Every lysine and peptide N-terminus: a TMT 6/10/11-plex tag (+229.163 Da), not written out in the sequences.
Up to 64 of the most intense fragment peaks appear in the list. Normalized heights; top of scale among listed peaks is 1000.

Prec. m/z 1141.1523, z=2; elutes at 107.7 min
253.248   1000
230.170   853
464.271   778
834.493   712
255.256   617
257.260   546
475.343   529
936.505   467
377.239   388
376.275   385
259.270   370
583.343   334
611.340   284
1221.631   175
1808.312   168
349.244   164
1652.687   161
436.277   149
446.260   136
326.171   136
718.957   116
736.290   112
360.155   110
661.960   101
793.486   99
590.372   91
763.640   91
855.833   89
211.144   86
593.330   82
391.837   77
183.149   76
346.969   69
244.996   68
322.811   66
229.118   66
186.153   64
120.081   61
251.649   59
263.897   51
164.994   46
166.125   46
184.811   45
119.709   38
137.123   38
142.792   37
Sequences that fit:
1. FSFPIDVADLLPFDVK	almost certain, 99%
Chemical formula: C105[13C]8H171N19[15N]2O28 | Error: +3.9 ppm | Matched intensity: 59% | Bonds covered: 9 of 15 | Observed mass: 2280.290 Da | Residues whose order the peaks leave open: P4-D6, V7-D9, P12-F13
Fragment ions:
* 120.081 = F immonium
* 183.149 = int(PI-CO)
* 211.144 = int(PI)
* 229.118 = int(ID)
* 230.170 = tag ion
* 326.171 = int(PID)
* 349.244 = a1
* 360.155 = int(PFD)
* 376.275 = y1
* 377.239 = b1
* 436.277 = a2
* 446.260 = b2-H2O
* 464.271 = b2
* 475.343 = y2
* 583.343 = a3
* 590.372 = y3
* 593.330 = b3-H2O
* 611.340 = b3
* 834.493 = y5
* 936.505 = b6
* 1221.631 = b9

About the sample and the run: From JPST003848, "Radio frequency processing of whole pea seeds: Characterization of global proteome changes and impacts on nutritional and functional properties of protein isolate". Sample species: Lathyrus oleraceus subsp. oleraceus. The peptides come from proteins digested with trypsin. Note that the instrument was Q Exactive.